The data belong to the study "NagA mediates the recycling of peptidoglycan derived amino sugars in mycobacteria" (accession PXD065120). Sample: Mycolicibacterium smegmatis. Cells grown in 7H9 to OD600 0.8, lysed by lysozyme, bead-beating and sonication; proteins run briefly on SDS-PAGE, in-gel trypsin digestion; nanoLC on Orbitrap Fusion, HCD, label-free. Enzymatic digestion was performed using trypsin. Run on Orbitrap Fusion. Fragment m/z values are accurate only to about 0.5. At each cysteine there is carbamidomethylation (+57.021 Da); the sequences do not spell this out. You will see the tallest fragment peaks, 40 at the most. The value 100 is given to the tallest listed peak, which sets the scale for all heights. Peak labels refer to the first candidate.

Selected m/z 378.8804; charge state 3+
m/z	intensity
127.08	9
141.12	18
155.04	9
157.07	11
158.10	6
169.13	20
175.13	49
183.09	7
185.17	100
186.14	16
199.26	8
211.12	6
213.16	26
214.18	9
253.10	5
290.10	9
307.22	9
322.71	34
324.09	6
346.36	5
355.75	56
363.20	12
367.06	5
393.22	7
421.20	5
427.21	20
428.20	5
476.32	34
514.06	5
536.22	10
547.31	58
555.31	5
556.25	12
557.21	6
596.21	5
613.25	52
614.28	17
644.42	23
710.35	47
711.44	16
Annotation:
mz,ion
175.13,y1
290.10,y2
427.21,y3
556.25,y4
613.25,y5
307.22,y5^2+
710.35,y6
355.75,y6^2+
213.16,b2
157.07,y1-H2O
596.21,y5-NH3
185.17,a2
428.20,y3 isotope
557.21,y4 isotope
614.28,y5 isotope
711.44,y6 isotope
Candidates, best first:
1) LVIVPGEHDR (99%)
Modified residues: none
Theoretical neutral mass: 1133.6193 Da
Precursor mass error: +0.1 ppm
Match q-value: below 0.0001
Protein: Biphenyl-2,3-diol 1,2-dioxygenase (MSMEG_6036, A0R522)
Protein positions: 51-60
Organism: Mycolicibacterium smegmatis